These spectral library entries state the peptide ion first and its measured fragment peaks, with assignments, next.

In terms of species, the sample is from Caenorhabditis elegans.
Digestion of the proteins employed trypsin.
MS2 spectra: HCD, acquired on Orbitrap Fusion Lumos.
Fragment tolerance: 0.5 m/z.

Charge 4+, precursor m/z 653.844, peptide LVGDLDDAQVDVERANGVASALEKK
201.2, 27
213.2, 200 (b2+)
229.1, 40
240.1, 34
258.2, 26 (y2-NH3+)
272.1, 41
275.2, 71 (y2+)
286.2, 60
338.3, 26 (y6++)
343.9, 54
373.8, 52
385.2, 71 (b4+)
400.4, 37
401.2, 58
470.3, 30
498.4, 47 (b5+)
516.2, 33
517.4, 57 (y4+)
569.2, 39
570.4, 26
587.2, 56
588.3, 40
599.8, 75
622.3, 48
645.1, 28
675.5, 81 (y6+)
676.6, 26 (y6+ isotope)
686.8, 82 (y13++)
687.5, 71
706.0, 46
715.3, 33
728.4, 89 (b7+)
729.4, 33 (b7+ isotope)
736.8, 217 (y14++)
738.0, 32
743.6, 71
746.5, 170 (y7+)
747.5, 46 (y7+ isotope)
782.3, 44
785.4, 89 (y15-NH3++ or y15-H2O++)
789.4, 38
794.4, 999 (y15++)
799.3, 59
801.1, 181 (y23+++)
814.3, 40
816.4, 36
828.2, 29
834.0, 67
834.9, 67
841.4, 28
843.5, 393 (y16++)
844.1, 387
884.4, 27
899.1, 172
902.5, 34 (y9+)
907.9, 414 (y17++)
934.5, 30
943.4, 275 (y18++)
992.0, 46
992.6, 37
1000.9, 332 (y19++)
1049.6, 94
1058.5, 459 (y20++)
1114.8, 41 (y21++)
Confidence: almost certain, 99%

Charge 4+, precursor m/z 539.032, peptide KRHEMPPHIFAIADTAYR
338.6, 349
341.8, 87 (b5++)
376.6, 128
409.3, 200 (y3+)
410.3, 77 (y3+ isotope)
416.2, 90
425.5, 218
446.2, 88
449.1, 356 (b11+++)
477.7, 68
478.6, 96
484.0, 86
485.0, 134
493.4, 190
498.4, 73
499.1, 234
506.4, 101
507.3, 529 (b8++)
508.2, 202
510.4, 236 (y4+)
511.2, 82 (y4+ isotope)
520.9, 107
521.9, 69
530.2, 112
530.9, 103
534.1, 135
534.8, 993 (parent-H2O++++)
543.3, 114
550.4, 104
555.1, 90
564.2, 347 (b9++)
569.7, 150
577.6, 74
578.3, 85
579.2, 101
595.3, 171
600.2, 106
607.0, 78
623.6, 83
625.4, 464 (y5+)
626.4, 83 (y5+ isotope)
632.9, 310
634.0, 234
635.1, 140
637.3, 197
638.2, 71
659.2, 82
660.2, 91
663.5, 92
668.6, 397
673.2, 999 (b11++)
675.7, 131
676.5, 96
677.3, 220
678.2, 144
684.3, 68
696.4, 286 (y6+)
697.4, 83 (y6+ isotope)
698.9, 88
729.7, 383 (b12++)
733.9, 85
747.8, 211
822.7, 88 (b14++)
880.5, 90 (y8+)
Confidence: almost certain, 99%